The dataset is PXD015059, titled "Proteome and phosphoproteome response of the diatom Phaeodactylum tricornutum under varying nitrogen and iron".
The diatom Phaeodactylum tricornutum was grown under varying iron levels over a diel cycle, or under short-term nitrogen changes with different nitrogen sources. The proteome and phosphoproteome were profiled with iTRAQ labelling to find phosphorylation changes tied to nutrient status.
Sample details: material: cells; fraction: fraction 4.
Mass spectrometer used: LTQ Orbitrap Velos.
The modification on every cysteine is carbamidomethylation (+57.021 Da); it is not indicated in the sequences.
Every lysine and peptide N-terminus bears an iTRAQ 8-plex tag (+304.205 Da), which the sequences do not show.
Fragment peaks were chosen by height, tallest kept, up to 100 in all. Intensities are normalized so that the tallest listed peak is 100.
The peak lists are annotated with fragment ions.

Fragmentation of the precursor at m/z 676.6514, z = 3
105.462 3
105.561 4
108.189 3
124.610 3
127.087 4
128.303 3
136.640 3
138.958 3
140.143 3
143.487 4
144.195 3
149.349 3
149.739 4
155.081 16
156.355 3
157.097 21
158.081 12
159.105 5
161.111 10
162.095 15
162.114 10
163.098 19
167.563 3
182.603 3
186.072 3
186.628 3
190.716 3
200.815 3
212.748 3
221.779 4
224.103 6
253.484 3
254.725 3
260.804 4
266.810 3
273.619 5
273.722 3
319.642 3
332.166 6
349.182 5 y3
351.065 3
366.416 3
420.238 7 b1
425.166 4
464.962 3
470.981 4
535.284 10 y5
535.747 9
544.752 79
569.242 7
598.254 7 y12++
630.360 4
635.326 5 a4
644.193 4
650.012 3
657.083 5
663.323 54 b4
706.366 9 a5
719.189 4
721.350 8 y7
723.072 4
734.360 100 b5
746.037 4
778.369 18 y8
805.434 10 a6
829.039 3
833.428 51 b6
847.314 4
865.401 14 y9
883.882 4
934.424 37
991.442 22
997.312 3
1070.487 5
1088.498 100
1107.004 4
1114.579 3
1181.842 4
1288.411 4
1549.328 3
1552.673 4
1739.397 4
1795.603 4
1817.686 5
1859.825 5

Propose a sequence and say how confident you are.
{"DGGEAVP[Oxidation]GCSGGESVSSR": "90%"}

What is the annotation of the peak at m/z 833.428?
The signal at m/z 833.428 corresponds to b6, namely the first 6 residues (DGGEAV), charge 1+.